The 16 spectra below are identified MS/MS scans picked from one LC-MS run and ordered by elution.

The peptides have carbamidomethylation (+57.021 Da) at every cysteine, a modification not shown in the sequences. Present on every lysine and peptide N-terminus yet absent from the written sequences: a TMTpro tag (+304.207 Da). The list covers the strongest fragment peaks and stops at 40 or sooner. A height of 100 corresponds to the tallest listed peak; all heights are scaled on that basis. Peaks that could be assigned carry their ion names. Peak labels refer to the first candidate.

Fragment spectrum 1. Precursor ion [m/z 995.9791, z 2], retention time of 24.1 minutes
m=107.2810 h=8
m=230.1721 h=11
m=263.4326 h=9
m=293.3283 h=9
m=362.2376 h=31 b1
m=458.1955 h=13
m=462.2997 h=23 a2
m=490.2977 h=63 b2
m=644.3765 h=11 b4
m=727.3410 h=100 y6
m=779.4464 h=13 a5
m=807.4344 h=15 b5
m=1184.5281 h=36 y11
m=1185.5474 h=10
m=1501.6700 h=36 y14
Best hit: GQPGYPSSADYSQSSR, high, 90%
Explained intensity: 84%
Order not shown by the fragments: P3-G4, P6-D10, Y11-R16

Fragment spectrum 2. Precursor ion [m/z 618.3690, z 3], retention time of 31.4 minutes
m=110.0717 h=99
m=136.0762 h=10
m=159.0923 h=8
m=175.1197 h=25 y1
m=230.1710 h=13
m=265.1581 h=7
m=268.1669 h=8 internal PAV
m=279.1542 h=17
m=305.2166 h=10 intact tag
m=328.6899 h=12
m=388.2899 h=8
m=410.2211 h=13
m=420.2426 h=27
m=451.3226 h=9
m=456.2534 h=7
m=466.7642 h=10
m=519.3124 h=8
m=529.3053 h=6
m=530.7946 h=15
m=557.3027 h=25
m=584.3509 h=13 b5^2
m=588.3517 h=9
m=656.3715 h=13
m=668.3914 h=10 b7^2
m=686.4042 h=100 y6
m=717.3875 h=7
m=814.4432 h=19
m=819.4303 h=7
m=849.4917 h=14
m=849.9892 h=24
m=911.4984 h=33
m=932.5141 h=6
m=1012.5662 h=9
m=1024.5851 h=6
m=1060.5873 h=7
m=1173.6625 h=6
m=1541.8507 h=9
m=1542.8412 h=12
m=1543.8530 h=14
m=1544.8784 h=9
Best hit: SKVEDPAVIMR, high, 90%
Explained intensity: 25%
Order not shown by the fragments: S1-D5, P6-A7, V8-M10
Probably co-isolated: DHVYLQLHHLPPEQLATR [z=4] - b2 557.3027, b3 656.3715, y6 717.3875, y7 814.4432, b4 819.4303, y8 911.4984, b5 932.5141, y9 1024.5851, b7 1173.6625

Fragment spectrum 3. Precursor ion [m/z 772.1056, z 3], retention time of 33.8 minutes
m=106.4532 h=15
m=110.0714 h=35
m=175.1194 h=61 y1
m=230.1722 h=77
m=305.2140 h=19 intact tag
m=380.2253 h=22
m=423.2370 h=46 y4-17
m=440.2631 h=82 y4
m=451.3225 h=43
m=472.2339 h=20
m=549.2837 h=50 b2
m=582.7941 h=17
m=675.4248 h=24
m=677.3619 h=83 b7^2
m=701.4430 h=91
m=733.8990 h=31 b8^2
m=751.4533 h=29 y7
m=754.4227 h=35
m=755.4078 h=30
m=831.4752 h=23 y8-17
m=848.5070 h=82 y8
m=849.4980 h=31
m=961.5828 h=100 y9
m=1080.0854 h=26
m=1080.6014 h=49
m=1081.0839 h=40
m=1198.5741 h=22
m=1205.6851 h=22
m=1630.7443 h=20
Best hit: EDAGKEDLPPLTPPAR, high, 90%
Explained intensity: 49%
Order not shown by the fragments: E1-D2, A3-D7, P10-T12, P13-A15

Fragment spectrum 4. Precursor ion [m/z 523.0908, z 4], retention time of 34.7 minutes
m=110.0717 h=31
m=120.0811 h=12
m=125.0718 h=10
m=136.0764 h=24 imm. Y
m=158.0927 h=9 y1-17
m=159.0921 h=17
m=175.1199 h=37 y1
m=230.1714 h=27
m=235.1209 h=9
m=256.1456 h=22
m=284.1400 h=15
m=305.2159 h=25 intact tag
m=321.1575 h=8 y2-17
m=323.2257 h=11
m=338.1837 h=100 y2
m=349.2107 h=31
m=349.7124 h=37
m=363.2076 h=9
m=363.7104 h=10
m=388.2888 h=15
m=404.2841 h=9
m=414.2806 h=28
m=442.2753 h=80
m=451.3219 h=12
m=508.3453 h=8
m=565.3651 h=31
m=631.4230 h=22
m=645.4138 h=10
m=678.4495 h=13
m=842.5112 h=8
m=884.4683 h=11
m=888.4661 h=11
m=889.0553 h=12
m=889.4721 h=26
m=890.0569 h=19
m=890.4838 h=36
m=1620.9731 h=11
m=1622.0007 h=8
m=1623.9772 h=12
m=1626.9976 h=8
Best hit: KLQLIKDYR, high, 90%
Explained intensity: 24%
Order not shown by the fragments: K1-D7

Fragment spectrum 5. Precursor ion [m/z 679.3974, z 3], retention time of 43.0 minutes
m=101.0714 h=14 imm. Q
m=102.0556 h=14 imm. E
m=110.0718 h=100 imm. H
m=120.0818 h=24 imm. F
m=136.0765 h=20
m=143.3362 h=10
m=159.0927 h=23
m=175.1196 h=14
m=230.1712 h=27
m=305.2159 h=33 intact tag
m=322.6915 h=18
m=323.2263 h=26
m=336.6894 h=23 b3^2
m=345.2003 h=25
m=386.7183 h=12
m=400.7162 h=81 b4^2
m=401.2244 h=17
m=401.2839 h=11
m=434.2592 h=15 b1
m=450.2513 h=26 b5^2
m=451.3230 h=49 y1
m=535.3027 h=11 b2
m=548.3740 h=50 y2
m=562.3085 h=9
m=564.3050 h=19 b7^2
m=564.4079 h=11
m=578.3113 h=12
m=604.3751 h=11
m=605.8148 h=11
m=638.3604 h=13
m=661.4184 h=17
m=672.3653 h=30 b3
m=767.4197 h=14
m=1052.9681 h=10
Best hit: ETHQVLDTLFPK, very high, 99%
Explained intensity: 61%
Order not shown by the fragments: L6-D7, T8-F10

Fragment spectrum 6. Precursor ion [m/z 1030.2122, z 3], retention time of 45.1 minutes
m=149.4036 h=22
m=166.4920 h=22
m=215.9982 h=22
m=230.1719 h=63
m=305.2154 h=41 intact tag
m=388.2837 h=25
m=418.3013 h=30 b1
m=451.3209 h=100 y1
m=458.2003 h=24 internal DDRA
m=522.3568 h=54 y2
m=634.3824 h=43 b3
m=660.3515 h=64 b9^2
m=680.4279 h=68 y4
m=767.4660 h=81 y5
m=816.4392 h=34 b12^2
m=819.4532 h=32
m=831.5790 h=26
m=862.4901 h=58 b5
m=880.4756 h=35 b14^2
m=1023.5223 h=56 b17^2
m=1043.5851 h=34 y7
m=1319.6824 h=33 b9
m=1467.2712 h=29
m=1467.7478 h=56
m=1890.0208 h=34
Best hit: LSELDDRADALQAGASQFESSAAK, high, 90%
Explained intensity: 70%
Order not shown by the fragments: S2-E3, L4-D5, D6-D9, A10-Q12, A13-G14, A15-Q17, F18-E19, S21-A22

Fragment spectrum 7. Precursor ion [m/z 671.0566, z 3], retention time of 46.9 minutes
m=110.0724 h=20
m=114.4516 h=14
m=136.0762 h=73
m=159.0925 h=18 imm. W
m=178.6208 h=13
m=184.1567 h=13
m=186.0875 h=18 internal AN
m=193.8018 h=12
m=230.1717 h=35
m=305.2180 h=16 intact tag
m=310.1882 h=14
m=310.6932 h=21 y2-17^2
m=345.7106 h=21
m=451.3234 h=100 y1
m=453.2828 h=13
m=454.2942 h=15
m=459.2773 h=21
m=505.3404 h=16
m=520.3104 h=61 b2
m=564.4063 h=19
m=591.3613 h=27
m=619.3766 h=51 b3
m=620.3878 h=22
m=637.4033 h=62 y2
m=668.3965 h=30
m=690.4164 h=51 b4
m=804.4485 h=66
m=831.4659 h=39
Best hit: TNVANLSDAALWK, very high, 99%
Explained intensity: 45%
Order not shown by the fragments: T1-N2, N5-L11

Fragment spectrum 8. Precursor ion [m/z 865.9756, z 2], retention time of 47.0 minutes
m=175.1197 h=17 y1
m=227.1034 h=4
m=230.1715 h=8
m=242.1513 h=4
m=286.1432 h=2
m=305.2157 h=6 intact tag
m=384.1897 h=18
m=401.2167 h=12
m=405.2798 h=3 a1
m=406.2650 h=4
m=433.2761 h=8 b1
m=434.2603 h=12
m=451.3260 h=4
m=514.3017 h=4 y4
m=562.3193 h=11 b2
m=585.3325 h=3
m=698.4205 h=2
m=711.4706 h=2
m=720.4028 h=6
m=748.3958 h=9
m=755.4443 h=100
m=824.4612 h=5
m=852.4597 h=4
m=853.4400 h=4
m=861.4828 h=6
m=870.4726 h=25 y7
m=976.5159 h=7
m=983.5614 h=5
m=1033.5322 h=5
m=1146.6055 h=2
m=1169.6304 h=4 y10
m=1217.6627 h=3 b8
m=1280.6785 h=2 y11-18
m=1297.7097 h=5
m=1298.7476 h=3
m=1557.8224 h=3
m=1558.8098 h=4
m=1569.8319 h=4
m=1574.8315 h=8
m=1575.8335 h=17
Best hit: QELADRAEELPR, high, 90%
Explained intensity: 23%
Order not shown by the fragments: L3-D5, R6-E8, E9-P11

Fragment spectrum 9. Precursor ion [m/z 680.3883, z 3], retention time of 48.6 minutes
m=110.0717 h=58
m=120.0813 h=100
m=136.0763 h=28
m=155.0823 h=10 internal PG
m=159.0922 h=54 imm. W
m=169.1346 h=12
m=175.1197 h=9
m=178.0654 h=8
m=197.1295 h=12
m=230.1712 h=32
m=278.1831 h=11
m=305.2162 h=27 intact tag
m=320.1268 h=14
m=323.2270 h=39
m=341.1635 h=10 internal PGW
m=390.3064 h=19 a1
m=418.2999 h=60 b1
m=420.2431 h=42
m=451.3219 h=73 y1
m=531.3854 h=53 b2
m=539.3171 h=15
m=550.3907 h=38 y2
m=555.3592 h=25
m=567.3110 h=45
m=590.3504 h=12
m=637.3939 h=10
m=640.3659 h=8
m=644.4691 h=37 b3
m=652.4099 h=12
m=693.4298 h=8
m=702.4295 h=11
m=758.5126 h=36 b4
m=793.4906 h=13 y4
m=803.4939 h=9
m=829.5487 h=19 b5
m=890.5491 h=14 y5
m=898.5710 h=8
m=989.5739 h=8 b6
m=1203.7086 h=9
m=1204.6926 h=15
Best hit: ILLNACCPGWVK, very high, 99%
Explained intensity: 46%
Order not shown by the fragments: G9-W10

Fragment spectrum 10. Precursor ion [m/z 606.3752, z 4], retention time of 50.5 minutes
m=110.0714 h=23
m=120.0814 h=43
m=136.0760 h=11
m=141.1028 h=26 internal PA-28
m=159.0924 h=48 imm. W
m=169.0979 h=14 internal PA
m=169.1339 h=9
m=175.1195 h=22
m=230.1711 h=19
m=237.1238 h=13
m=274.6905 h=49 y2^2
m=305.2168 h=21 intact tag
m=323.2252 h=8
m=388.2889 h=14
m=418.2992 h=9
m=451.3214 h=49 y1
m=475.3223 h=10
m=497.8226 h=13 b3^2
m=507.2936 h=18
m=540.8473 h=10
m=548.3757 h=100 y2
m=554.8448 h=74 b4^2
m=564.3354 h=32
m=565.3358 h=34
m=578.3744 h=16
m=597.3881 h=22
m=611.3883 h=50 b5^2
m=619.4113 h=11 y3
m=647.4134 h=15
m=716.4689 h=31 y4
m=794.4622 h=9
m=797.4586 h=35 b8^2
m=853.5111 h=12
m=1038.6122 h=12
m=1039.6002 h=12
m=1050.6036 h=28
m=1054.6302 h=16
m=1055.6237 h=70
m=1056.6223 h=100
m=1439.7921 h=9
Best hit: KAWNIWADIPAPK, high, 90%
Explained intensity: 47%
Order not shown by the fragments: K1-W3, W6-D8

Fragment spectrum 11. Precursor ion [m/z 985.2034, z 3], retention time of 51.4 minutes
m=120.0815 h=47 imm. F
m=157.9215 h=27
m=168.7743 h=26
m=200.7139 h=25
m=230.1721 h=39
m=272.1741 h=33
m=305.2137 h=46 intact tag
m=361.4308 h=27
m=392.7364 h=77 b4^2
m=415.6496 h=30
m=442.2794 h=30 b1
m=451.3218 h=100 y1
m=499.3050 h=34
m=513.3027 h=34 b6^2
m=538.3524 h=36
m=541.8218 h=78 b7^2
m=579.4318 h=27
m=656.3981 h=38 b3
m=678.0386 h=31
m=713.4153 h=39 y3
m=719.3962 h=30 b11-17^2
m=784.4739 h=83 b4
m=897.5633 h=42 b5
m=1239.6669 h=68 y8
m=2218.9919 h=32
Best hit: HTLQLQGLDSGFIPSVQDFDK, high, 90%
Explained intensity: 66%
Order not shown by the fragments: T2-L3, L8-I13, P14-D18, F19-D20

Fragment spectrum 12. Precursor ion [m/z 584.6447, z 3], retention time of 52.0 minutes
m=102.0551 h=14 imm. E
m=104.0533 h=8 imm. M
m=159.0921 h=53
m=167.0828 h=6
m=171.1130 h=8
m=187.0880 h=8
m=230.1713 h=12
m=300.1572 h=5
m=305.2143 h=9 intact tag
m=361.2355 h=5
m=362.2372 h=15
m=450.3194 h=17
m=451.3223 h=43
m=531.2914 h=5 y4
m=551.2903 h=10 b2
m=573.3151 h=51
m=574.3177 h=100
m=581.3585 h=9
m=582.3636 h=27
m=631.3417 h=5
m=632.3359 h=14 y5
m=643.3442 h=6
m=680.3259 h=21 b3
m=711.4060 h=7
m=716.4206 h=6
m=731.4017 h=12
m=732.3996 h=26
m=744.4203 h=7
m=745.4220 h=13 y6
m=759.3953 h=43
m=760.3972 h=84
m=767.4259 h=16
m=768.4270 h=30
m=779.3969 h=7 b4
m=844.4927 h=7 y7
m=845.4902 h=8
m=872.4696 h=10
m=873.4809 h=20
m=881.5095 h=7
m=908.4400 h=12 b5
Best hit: MDEVEVLTENLR, high, 90%
Explained intensity: 16%
Order not shown by the fragments: M1-D2, E9-R12
Probably co-isolated: GPDWILGEMK [z=3] - y1 451.3223, b3 574.3177, y2 582.3636, y3 711.4060, b4 760.3972, y4 768.4270, b5 873.4809, y5 881.5095

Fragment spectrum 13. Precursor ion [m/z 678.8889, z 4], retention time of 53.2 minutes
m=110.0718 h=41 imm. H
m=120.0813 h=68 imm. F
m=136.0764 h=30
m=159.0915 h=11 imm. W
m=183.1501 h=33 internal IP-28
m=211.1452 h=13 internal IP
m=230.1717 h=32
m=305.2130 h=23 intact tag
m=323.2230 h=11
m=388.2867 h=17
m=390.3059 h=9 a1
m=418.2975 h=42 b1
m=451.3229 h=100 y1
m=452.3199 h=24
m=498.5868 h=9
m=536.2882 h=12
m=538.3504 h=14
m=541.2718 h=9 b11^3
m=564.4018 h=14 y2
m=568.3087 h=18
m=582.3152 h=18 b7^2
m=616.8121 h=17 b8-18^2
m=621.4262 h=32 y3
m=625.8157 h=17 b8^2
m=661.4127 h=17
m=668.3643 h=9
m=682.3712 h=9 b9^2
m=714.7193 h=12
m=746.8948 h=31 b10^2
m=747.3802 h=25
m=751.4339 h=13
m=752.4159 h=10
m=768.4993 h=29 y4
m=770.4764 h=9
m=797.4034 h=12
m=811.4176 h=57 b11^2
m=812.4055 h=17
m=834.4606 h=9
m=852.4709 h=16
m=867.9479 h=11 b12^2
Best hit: IPWHMGHSIEEIPIFGLK, very high, 99%
Explained intensity: 65%
Order not shown by the fragments: P2-H7, P13-I14

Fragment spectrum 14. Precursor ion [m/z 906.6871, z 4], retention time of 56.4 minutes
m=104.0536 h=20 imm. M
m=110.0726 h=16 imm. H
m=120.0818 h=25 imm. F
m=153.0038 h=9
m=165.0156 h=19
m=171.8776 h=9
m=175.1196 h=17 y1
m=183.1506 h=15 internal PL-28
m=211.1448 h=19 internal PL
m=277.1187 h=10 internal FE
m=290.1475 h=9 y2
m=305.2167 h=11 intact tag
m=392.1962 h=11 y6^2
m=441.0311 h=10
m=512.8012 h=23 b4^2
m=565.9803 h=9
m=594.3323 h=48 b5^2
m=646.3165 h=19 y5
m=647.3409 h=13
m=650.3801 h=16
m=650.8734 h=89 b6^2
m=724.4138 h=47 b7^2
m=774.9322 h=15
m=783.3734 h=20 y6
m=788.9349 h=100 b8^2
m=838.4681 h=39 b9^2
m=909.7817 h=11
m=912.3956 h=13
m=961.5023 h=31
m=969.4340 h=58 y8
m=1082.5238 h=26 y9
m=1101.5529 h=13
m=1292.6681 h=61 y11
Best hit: DGKDYIFEVM(ox)DCSM(ox)PLIGEHQVEDR, high, 90%
Explained intensity: 80%
Order not shown by the fragments: D1-D4, M10-M14, P15-L16, G18-E19, Q21-E23

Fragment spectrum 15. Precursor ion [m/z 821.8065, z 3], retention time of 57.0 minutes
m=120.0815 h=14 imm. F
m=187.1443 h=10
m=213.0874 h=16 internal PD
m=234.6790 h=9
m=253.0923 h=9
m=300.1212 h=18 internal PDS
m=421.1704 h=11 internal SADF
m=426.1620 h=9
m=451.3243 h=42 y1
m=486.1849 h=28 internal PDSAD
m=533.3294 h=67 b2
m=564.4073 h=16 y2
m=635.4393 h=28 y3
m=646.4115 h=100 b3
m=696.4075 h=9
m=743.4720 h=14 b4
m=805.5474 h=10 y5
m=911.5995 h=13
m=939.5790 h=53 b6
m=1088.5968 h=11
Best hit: LDLPPVPDSADFSGLAIK, high, 90%
Explained intensity: 86%
Order not shown by the fragments: L1-D2, P5-V6, P7-S13, G14-L15

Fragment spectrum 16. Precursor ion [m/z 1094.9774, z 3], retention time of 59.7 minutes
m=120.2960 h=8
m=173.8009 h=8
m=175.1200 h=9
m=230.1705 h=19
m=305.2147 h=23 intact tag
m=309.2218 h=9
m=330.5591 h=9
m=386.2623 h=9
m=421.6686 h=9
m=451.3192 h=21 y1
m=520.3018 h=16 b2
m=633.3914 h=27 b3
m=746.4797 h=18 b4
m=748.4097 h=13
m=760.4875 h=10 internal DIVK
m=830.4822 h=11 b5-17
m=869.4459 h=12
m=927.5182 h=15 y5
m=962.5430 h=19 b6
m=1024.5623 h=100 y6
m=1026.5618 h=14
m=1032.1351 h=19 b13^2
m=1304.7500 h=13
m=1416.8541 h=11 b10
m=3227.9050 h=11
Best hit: SQLITDIIDIVKDPVPPSEYK, high, 90%
Explained intensity: 67%
Order not shown by the fragments: S1-Q2, T5-D6, I7-I10, V11-D13, P14-V15, P17-Y20

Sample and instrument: Organism of origin: Mus musculus. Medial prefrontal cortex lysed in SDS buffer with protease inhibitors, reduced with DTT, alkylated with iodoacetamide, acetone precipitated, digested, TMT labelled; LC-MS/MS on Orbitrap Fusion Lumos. Experimental condition: material: medial prefrontal cortex. Digested with trypsin. The mass spectrometer was Orbitrap Fusion Lumos.